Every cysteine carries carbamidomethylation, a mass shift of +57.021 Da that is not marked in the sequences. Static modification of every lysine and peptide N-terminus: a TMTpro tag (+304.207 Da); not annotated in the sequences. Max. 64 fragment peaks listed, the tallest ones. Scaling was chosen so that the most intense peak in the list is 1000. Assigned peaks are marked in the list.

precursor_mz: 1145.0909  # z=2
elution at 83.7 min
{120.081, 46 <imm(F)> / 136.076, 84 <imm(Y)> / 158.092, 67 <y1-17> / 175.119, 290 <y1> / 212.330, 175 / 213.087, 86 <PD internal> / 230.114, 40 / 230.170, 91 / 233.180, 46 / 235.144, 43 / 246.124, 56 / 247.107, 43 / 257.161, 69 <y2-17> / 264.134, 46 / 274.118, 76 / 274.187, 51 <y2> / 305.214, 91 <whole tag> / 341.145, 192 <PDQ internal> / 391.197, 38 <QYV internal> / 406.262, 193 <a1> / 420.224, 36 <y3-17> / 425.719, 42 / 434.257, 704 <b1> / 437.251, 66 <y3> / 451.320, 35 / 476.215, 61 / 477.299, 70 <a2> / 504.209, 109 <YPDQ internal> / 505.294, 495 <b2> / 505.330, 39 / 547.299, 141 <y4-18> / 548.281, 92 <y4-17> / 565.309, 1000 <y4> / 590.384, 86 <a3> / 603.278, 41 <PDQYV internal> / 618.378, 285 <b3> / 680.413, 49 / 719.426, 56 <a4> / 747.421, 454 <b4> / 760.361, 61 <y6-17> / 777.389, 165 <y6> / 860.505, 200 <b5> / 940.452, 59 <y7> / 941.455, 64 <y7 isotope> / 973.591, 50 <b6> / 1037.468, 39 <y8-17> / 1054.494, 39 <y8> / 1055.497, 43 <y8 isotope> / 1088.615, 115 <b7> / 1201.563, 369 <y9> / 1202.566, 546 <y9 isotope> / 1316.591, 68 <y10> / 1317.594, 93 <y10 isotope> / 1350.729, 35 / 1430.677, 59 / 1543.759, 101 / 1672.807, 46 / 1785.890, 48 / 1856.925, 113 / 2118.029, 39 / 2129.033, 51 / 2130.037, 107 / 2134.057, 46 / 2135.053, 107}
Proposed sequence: EALELLDFNYPDQYVR - 99%
PTMs: only the fixed ones | Elemental formula: C99[13C]7H158N22[15N]2O32 | Theoretical neutral mass: 2288.1650 Da | Error: +1.0 ppm | Intensity explained: 81% | Bond coverage: 14 of 15 | Source protein: Phosphatidylinositol 4,5-bisphosphate 3-kinase catalytic subunit beta isoform (Pik3cb, Q9Z1L0) | Stretches of unproven order: P11-D12

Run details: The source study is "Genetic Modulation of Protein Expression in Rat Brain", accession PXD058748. Source species: Rattus norvegicus. Recorded for this sample: material: whole brain. enzyme=trypsin. Fragmentation was carried out by HCD, with Orbitrap Fusion as the instrument.